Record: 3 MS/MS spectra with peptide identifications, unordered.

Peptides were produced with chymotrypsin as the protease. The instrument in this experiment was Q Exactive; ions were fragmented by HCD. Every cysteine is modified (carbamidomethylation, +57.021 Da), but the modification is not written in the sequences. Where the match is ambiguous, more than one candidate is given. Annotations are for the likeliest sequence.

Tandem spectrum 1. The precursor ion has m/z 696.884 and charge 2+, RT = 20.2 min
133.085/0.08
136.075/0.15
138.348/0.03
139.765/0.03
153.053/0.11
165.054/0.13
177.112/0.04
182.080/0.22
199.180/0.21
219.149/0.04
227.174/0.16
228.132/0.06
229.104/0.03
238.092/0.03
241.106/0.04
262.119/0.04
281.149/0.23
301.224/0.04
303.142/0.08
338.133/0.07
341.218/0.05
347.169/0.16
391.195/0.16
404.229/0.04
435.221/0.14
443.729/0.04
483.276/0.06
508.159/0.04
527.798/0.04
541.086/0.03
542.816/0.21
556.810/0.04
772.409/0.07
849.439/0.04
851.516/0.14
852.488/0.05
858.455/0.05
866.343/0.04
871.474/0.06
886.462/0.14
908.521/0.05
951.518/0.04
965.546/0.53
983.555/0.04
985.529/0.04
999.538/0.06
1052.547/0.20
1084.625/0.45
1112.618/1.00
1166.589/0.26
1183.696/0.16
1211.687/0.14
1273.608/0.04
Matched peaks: y1 +Y (182.080) | y2 +V (281.149) | y10 (1052.547) | y11 +N (1166.589) | b2 +IL (227.174) | b3 +N (341.218) | b8 (851.516) | b9 +G (908.521) | b10 +G (965.546) | b10++ (483.276) | b11 +F (1112.618) | b11++ (556.810) | b12 +V (1211.687) | a2 (199.180) | a11 (1084.625) | int(LN) (228.132) | int(GGF) (262.119) | Imm-Y (136.075)
Sequences that fit:
- ILNPRSVAGGFVY (high)
Chemical formula: C65H101N17O17; Calculated monoisotopic mass: 1391.7561 Da; Observed mass: 1391.753 Da

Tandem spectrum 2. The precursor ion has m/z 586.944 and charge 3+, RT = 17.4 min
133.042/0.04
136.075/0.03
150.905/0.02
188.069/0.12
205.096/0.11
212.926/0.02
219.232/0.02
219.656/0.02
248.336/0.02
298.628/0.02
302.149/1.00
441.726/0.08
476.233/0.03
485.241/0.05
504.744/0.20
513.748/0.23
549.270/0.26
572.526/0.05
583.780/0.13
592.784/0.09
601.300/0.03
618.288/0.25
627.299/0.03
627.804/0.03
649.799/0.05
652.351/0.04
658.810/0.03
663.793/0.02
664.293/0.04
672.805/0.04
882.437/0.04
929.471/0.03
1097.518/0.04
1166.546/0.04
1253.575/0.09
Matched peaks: y1 +W (205.096) | y2 +P (302.149) | b6 (652.351) | b8 +TE (882.437) | b8++ (441.726) | b9++ +S (485.241) | b10++ +G (513.748) | b11 +A (1097.518) | b11++ (549.270) | b12++ +S (592.784) | b13++ +C (672.805) | b9-H2O++ (476.233) | b10-H2O++ (504.744) | b12-H2O (1166.546) | b12-H2O++ (583.780) | b13-H2O++ (663.793) | b13-NH3++ (664.293) | Imm-C(cam) (133.042)
Sequences that fit:
- RGTHSLTESGASCLPW (high)
Chemical formula: C74H115N23O25S; Calculated monoisotopic mass: 1757.8155 Da; Observed mass: 1757.810 Da

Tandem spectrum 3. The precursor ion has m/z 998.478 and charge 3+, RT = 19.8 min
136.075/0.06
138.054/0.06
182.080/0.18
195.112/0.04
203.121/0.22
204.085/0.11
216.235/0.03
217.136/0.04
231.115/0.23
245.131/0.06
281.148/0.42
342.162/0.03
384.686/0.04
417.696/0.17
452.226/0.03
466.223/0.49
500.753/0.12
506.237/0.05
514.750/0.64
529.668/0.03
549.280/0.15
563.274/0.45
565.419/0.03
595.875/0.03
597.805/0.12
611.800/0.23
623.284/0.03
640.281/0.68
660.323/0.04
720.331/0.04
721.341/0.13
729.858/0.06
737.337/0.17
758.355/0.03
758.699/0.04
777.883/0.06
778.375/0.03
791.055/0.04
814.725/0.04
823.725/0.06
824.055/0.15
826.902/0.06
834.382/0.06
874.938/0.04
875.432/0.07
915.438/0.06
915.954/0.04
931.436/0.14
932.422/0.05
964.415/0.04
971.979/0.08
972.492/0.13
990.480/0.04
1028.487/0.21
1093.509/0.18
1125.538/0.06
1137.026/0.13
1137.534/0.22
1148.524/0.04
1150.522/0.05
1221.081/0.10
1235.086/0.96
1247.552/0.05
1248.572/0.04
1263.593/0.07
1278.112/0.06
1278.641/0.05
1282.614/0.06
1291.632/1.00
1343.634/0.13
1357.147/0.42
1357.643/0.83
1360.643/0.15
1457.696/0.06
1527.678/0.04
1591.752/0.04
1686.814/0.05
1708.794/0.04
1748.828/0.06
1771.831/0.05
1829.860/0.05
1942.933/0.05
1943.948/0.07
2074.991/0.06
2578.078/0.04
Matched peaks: y1 +Y (182.080) | y2 +V (281.148) | y16 (1771.831) | b6 (640.281) | b7 +P (737.337) | b8 +P (834.382) | b8++ (417.696) | b9 +P (931.436) | b9++ (466.223) | b10 +P (1028.487) | b10++ (514.750) | b11 +P (1125.538) | b11++ (563.274) | b12++ +P (611.800) | b13++ +P (660.323) | b16 +PEY (1708.794) | b21++ (1093.509) | b22++ +S (1137.026) | b24++ +PV (1235.086) | b25++ +L (1291.632) | b26++ +M (1357.147) | b10-NH3++ (506.237) | b25-H2O++ (1282.614) | int(PP) (195.112) | int(MV-CO) (203.121) | int(LM-CO) (217.136) | int(MV) (231.115) | int(LM) (245.131) | Imm-Y (136.075) | b22++ isotope (1137.534) | b26++ isotope (1357.643)
Sequences that fit:
- GPQYGHPPPPPPPPEYGPHADSPVLMVY (high)
Chemical formula: C141H197N33O38S; Calculated monoisotopic mass: 2992.4218 Da; Observed mass: 2992.412 Da